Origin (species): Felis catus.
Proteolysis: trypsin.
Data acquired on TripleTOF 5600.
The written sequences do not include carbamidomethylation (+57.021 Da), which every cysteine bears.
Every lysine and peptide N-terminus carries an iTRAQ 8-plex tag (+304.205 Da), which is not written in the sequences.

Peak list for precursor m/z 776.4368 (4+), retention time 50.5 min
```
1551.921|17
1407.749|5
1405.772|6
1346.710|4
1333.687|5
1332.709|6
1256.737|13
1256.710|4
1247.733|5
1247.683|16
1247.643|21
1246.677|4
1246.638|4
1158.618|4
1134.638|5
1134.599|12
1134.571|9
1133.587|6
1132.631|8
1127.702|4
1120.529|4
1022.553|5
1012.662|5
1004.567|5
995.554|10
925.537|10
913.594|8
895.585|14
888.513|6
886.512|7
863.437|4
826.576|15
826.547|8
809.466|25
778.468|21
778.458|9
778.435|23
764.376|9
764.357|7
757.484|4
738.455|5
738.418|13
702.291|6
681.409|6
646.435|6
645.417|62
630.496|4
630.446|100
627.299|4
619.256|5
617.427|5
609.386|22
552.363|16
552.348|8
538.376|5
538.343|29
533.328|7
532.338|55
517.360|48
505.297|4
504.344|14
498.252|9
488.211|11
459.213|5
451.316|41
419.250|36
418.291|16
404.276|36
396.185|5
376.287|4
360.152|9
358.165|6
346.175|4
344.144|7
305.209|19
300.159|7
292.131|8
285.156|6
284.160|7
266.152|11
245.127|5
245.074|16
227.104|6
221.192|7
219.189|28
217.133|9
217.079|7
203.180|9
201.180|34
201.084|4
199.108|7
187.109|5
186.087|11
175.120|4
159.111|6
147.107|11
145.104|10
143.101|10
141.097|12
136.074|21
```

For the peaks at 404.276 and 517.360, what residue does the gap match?
Measured gap 113.084 versus residue mass 113.084: a match to leucine or isoleucine (L/I).

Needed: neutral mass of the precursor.
Applying (m/z − 1.00728) × 4 yields 3101.718 Da.

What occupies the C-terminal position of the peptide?
Lysine, symbol K.

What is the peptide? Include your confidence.
VILPVSVDEYQVGQLYSVAEASK, 99%

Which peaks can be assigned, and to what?
m/z 136.074: immonium Y
m/z 284.160: internal-PVS
m/z 285.156: internal-QVG
m/z 305.209: tag ion
m/z 344.144: internal-VDE
m/z 376.287: a1
m/z 404.276: b1
m/z 451.316: y1
m/z 498.252: internal-PVSVD
m/z 517.360: b2
m/z 538.343: y2
m/z 609.386: y3
m/z 627.299: internal-PVSVDE
m/z 630.446: b3
m/z 738.418: y4
m/z 778.435: y12(2+)
m/z 809.466: y5
m/z 826.576: b5
m/z 895.585: b6-H2O
m/z 913.594: b6
m/z 995.554: y7
m/z 1012.662: b7
m/z 1127.702: b8
m/z 1158.618: y8
m/z 1256.737: b9

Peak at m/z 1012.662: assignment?
The ion b7 accounts for m/z 1012.662: the first 7 residues (VILPVSV), charge 1+.

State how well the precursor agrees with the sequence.
The calculated m/z equals 776.4350; accordingly, the error equals +2.3 ppm.

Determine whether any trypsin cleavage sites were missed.
Zero missed sites.